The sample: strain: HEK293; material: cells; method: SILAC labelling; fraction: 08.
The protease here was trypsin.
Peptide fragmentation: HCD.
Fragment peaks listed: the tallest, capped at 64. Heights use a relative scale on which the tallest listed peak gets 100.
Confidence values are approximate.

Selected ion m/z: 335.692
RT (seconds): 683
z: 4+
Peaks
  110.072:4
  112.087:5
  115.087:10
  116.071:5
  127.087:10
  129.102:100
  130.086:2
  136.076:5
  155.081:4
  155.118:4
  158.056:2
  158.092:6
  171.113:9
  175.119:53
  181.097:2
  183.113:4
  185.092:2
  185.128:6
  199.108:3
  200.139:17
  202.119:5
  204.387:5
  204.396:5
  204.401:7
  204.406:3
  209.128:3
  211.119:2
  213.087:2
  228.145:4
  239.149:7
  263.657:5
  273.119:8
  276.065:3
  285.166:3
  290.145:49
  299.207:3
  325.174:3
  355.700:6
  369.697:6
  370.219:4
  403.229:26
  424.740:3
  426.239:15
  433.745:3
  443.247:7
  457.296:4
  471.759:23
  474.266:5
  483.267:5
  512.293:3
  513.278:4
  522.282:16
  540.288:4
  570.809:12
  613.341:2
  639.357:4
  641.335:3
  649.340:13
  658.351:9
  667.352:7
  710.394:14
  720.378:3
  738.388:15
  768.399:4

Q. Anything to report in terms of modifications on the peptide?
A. No modification to report.

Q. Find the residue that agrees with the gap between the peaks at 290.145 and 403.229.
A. Delta = 113.084; match: leucine or isoleucine (L/I) (residue mass 113.084).

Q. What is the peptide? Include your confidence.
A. AKPTGARPSALDR
Conf.: very high, 99%

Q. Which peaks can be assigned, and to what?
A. {"112.087": "imm. R-NH3", "158.092": "y1-NH3", "171.113": "int. PT-CO", "175.119": "y1", "181.097": "int. PT-H2O", "183.113": "b2-NH3", "185.092": "int. PS", "185.128": "int. AL", "199.108": "int. PT", "200.139": "b2", "202.119": "y3 2+", "228.145": "int. AR", "273.119": "y2-NH3", "285.166": "int. GAR", "290.145": "y2", "403.229": "y3", "424.740": "b9-H2O 2+", "433.745": "b9 2+", "443.247": "y8 2+", "471.759": "y9 2+", "474.266": "y4", "483.267": "int. PTGAR", "513.278": "y10-H2O 2+", "522.282": "y10 2+", "570.809": "y11 2+", "658.351": "y6"}

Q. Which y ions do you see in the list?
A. y1, y2, y3, y4, y6, y8, y9, y10 and y11.

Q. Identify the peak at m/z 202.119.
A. The peak at m/z 202.119 is the ion y3 2+, which here means the last 3 residues (LDR), charge 2+.

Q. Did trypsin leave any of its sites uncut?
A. Zero.